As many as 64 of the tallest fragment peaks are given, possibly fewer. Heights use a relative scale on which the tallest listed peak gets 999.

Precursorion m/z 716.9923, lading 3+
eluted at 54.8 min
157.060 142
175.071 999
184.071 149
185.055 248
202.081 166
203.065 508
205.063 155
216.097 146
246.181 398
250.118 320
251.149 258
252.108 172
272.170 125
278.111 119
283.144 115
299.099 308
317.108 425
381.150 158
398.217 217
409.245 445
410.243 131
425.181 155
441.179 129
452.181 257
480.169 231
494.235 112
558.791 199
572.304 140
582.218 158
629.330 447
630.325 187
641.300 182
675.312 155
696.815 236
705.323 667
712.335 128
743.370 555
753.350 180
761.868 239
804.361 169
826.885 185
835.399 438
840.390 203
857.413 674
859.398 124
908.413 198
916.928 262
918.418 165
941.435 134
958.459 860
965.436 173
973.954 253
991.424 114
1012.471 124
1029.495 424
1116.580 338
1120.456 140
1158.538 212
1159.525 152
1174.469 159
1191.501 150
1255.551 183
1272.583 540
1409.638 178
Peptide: DSNYFLHNEATNNGYYVK
P(correct): 99%
Modified residues: none | Theoretical neutral mass: 2147.9548 Da | Mass error: +0.1 ppm | Matched intensity: 82% | Bond coverage: 15 of 17 | Order not fixed by the main ion series: D1-S2, V17-K18
Fragment annotation:
175.071	a2
184.071	SN-H2O internal
185.055	b2-H2O
202.081	SN internal
203.065	b2
216.097	TN internal
246.181	y2
250.118	NY-CO internal
251.149	LH internal
252.108	HN internal
278.111	NY internal
299.099	b3-H2O
317.108	b3
381.150	HNE internal
398.217	FLH internal
409.245	y3
425.181	NYF internal
480.169	b4
494.235	LHNE internal
572.304	y4
629.330	y5
696.815	y12-NH3²⁺
705.323	y12²⁺
743.370	y6
753.350	y13-NH3²⁺
761.868	y13²⁺
826.885	y14-NH3²⁺
835.399	y14²⁺
840.390	y7-NH3
857.413	y7
908.413	y15-NH3²⁺
916.928	y15²⁺
941.435	y8-NH3
958.459	y8
965.436	y16-NH3²⁺
973.954	y16²⁺
991.424	b8
1012.471	y9-NH3
1029.495	y9
1120.456	b9
1158.538	y10
1174.469	b10-NH3
1191.501	b10
1255.551	y11-NH3
1272.583	y11
1409.638	y12

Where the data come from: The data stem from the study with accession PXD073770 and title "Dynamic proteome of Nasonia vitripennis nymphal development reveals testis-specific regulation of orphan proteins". This sample is of Nasonia vitripennis origin. The digesting enzyme was trypsin. The instrument used was Q Exactive HF.